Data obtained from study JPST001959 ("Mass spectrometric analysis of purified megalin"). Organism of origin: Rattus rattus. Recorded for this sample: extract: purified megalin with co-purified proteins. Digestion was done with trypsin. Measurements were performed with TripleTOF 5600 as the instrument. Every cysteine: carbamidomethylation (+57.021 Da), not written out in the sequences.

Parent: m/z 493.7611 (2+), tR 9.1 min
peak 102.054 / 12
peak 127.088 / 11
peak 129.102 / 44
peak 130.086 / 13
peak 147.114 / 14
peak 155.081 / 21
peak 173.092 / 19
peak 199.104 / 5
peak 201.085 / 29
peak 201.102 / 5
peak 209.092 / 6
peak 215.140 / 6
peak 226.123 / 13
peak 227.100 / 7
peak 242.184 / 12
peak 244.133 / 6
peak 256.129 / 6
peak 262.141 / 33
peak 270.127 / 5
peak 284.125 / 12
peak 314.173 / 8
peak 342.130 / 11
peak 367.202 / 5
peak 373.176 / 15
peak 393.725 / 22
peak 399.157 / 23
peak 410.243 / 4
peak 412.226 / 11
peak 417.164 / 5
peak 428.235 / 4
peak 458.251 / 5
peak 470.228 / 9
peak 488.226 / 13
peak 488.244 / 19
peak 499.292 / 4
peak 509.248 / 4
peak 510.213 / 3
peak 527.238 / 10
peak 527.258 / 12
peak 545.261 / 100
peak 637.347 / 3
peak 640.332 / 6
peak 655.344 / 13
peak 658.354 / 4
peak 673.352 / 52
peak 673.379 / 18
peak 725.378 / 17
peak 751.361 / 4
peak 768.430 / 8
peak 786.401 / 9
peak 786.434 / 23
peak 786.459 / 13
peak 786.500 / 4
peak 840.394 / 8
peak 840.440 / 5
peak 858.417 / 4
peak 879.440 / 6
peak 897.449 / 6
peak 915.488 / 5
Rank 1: AEIKGPEDK, very high
Modifications: none; Precursor error: -0.4 ppm; Matched intensity: 70%; Bond coverage: 7 of 8; Measured neutral mass: 985.508 Da; Order not fixed by the main ion series: P6-E7
Fragment matches:
- 147.114: y1
- 262.141: y2
- 488.226: y4
- 545.261: y5
- 673.352: y6
- 786.434: y7
- 393.725: y7++
- 915.488: y8
- 458.251: y8++
- 201.085: b2
- 314.173: b3
- 499.292: b5
- 725.378: b7
- 840.394: b8
- 129.102: y1-H2O
- 130.086: y1-NH3
- 244.133: y2-H2O
- 373.176: y3-H2O
- 470.228: y4-H2O
- 527.238: y5-H2O
- 655.344: y6-H2O
- 768.430: y7-H2O
- 173.092: a2
- 127.088: internal-GP-CO
- 155.081: internal-GP
- 284.125: internal-GPE
- 342.130: internal-PED
- 102.054: Imm-E